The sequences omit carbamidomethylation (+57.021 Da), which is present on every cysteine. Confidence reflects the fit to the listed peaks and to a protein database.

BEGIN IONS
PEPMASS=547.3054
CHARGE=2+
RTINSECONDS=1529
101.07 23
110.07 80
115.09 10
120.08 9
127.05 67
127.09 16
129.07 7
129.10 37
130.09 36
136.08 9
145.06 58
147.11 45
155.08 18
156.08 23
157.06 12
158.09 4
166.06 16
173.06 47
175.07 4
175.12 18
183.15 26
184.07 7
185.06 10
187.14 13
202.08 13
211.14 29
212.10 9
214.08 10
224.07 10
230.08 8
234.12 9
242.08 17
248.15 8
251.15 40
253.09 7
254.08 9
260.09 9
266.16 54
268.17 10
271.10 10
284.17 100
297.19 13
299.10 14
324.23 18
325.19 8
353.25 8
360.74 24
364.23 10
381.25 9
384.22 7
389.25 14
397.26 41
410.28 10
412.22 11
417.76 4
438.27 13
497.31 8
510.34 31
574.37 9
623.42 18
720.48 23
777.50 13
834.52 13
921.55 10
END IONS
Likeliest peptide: GDSGGPLIIHK 99%
Calculated monoisotopic mass: 1092.5928 Da
Intensity explained: 71%
Backbone bonds with an ion: 9 of 10
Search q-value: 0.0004
Neutral mass: 1092.596 Da
Residues the ladder does not order: G1-D2
Matched peaks:
- 147.11: y1
- 284.17: y2
- 397.26: y3
- 510.34: y4
- 623.42: y5
- 720.48: y6
- 360.74: y6++
- 777.50: y7
- 389.25: y7++
- 834.52: y8
- 417.76: y8++
- 921.55: y9
- 173.06: b2
- 260.09: b3
- 129.10: y1-H2O
- 130.09: y1-NH3
- 266.16: y2-H2O
- 242.08: b3-H2O
- 299.10: b4-H2O
- 145.06: a2
- 127.09: int GP-CO
- 155.08: int GP
- 183.15: int PL-CO
- 184.07: int SGG-H2O
- 202.08: int SGG
- 211.14: int PL
- 212.10: int GGP
- 251.15: int IH
- 268.17: int GPL
- 324.23: int PLI
- 325.19: int GGPL
- 364.23: int IIH
- 381.25: int GPLI
- 574.37: int PLIIH
- 110.07: Imm-H

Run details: Sample organism: Equus caballus. Conditions of this sample: material: synovial fluid; extract: native (no depletion). For digestion, trypsin was used. Instrument = Q Exactive.